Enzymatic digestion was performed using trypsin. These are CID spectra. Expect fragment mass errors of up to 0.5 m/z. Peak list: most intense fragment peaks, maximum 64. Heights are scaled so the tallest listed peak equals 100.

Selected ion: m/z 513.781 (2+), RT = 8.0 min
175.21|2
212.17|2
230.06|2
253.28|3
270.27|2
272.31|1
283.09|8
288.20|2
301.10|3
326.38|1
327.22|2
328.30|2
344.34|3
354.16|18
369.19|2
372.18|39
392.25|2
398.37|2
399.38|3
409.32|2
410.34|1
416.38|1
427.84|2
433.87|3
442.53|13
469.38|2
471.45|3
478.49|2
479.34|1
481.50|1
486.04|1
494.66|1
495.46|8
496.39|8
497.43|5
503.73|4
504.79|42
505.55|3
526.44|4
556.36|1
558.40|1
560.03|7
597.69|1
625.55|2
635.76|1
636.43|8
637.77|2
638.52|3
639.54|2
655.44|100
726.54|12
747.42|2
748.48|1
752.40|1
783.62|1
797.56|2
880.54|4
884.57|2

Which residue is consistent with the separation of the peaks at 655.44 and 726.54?
Observed difference: 71.10. Matching residue: alanine (A). Residue mass: 71.04.

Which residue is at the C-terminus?
Lysine, K.

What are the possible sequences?
AASAAPSPVQK [very high]

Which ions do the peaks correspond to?
283.09 is b4-H2O, 301.10 is b4, 344.34 is a5, 354.16 is b5-H2O, 372.18 is b5, 399.38 is y8++, 471.45 is y4, 504.79 is parent-H2O++, 638.52 is y6-NH3, 655.44 is y6, 726.54 is y7, 880.54 is b10, 884.57 is y9

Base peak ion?
At m/z 655.44 the ion is y6, which denotes the last 6 residues (PSPVQK), charge 1+.

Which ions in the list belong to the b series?
b4, b5 and b10.

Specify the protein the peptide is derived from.
Dihydrolipoamide acetyltransferase component of pyruvate dehydrogenase complex (CGI_10021978, K1QGD6), residues 168 to 178.

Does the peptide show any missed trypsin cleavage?
No, none.